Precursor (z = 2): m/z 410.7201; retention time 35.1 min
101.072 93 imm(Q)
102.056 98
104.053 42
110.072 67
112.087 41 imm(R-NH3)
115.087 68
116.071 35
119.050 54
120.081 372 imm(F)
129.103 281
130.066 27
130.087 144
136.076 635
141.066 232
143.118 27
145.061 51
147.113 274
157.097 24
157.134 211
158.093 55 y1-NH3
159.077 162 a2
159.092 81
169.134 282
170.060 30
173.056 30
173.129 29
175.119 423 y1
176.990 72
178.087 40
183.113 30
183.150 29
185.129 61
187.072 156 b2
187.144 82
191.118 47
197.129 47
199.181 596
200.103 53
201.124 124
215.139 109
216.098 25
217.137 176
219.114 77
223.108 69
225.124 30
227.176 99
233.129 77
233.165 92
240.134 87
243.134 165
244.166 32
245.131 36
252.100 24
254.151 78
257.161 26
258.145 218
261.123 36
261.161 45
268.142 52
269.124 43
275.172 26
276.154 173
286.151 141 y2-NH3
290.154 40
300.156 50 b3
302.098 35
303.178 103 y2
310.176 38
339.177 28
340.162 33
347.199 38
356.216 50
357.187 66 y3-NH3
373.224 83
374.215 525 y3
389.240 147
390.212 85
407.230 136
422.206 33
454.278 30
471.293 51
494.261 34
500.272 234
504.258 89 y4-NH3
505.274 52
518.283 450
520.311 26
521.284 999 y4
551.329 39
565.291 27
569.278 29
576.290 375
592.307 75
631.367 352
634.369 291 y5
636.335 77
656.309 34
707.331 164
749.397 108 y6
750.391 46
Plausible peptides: {"ADIFAQR": "99%"}
Modified residues: none
Theoretical neutral mass: 819.4239 Da
Error: +2.1 ppm
Backbone bonds with an ion: 6 of 6
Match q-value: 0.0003
Precursor neutral mass: 819.426 Da

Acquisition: Material from Drosophila melanogaster was analysed. The peptides result from digestion with trypsin. Which instrument and fragmentation? Q Exactive and HCD.